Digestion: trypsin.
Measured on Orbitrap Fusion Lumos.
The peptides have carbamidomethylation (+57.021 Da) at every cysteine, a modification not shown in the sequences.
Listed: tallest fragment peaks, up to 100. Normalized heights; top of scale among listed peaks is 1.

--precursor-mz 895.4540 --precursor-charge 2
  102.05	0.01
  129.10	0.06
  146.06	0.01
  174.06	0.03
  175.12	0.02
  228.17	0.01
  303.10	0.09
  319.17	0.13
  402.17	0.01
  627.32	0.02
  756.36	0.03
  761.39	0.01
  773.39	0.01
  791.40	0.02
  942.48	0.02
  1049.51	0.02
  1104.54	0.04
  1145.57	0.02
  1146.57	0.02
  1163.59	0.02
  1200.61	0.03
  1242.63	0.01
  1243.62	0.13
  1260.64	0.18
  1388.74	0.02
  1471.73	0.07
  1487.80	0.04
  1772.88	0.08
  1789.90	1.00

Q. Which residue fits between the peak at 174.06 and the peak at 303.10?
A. Observed 129.04, residue mass 129.04, matched to glutamate (E).

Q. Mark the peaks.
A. y1 = 175.12 | y3 = 319.17 | y7 = 756.36 | y11 = 1163.59 | y12 = 1260.64 | y13 = 1388.74 | y14 = 1487.80 | b1 = 174.06 | b2 = 303.10 | b3 = 402.17 | b5 = 627.32 | b13 = 1471.73 | y10-NH3 = 1049.51 | y11-H2O = 1145.57 | y11-NH3 = 1146.57 | y12-NH3 = 1243.62 | b11-NH3 = 1242.63 | a1 = 146.06 | precursor = 1789.90 | internal VK = 228.17 | E immonium = 102.05

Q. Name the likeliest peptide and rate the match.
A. [+42.0106]-MEVKPPPGRPQPDSGR (almost certain)

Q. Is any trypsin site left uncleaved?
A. Count: 0.

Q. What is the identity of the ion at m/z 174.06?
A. m/z 174.06 is assigned as b1, that is, the first residue (M), charge 1+.